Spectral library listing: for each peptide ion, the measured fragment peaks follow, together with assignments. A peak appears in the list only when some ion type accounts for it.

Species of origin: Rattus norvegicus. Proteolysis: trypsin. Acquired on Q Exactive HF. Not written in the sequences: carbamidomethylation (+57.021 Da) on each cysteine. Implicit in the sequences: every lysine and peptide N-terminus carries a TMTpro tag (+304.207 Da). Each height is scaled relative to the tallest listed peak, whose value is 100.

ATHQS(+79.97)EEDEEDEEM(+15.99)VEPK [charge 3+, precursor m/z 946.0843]
110.071	4	imm(H)
219.116	3	int M(+15.99)V-CO
245.076	3	int ED
247.111	3	int M(+15.99)V
259.074	3	int EM(+15.99)-H2O
274.690	3	y2 2+
277.085	3	int EM(+15.99)
305.214	6	intact tag
348.256	8	a1
374.119	3	int EED
376.153	3	int EM(+15.99)V
376.251	7	b1
451.320	17	y1
470.744	7	b6-H3PO4 2+
477.299	5	b2
548.372	100	y2
586.364	3	a3
614.358	13	b3
659.404	17	y3-H2O
677.414	19	y3
742.417	11	b4
776.484	12	y4
811.438	9	b5-H3PO4
859.519	3	y5-CH4SO
923.519	4	y5
940.480	2	b6-H3PO4
988.561	2	y6-CH4SO
1069.522	8	b7-H3PO4
1167.501	8	b7
1184.550	19	b8-H3PO4
1282.526	11	b8
1296.625	2	y8
1313.593	9	b9-H3PO4
1411.566	12	b9
1442.633	10	b10-H3PO4
1540.620	9	b10
1557.660	25	b11-H3PO4
1637.623	3	b11-H2O
1655.635	11	b11
1686.700	17	b12-H3PO4
1784.679	9	b12
1815.744	16	b13-H3PO4
1895.703	4	b13-H2O
1913.721	9	b13
1962.779	10	b14-H3PO4
Conf.: firm